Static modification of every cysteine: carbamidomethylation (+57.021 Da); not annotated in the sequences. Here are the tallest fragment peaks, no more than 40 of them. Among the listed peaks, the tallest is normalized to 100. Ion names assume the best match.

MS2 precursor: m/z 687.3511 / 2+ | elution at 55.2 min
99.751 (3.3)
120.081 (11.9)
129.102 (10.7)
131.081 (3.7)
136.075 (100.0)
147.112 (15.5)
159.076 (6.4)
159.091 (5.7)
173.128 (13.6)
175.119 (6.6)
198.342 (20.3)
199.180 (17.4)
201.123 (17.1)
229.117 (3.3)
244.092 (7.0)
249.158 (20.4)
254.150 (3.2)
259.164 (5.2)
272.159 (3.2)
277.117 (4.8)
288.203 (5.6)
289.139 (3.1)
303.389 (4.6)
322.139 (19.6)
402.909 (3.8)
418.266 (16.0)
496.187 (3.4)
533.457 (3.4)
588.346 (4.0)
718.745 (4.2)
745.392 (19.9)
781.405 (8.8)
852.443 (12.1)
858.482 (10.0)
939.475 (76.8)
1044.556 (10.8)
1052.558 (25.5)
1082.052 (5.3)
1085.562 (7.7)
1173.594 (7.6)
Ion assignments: 147.112 = y1 +K | 418.266 = y4 +TGL | 781.405 = y7 +FTD | 852.443 = y8 +A | 939.475 = y9 +S | 1052.558 = y10 +I | 159.076 = b2 +SA | 322.139 = b3 +Y | 129.102 = y1-H2O | 131.081 = a2 | 173.128 = int(IS-CO) | 201.123 = int(IS) | 254.150 = int(ISA-H2O) | 272.159 = int(ISA) | 120.081 = immonium F | 136.075 = immonium Y
Ranked matches: {"SAYISAFTDTGLK": "99%"}
Elemental formula: C62H96N14O21
Theoretical neutral mass: 1372.6874 Da
Precursor error: +0.1 ppm
Share of listed intensity explained: 65%
Backbone bonds with an ion: 7 of 12
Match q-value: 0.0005
Protein match: Alpha N-terminal protein methyltransferase 1 (A0A5K4F2C4)
Protein positions: 198-210
Measured neutral mass: 1372.688 Da
Residues whose order the peaks leave open: S1-A2, F7-D9, T10-L12

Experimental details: The sample originates from Schistosoma mansoni. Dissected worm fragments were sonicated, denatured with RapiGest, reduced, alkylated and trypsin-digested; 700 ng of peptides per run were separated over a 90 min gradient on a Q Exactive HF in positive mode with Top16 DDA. The sample: material: esophageal fragment of adult worm; time: adult, 45 days after mouse infection. Proteolysis was carried out with trypsin. MS instrument: Q Exactive HF.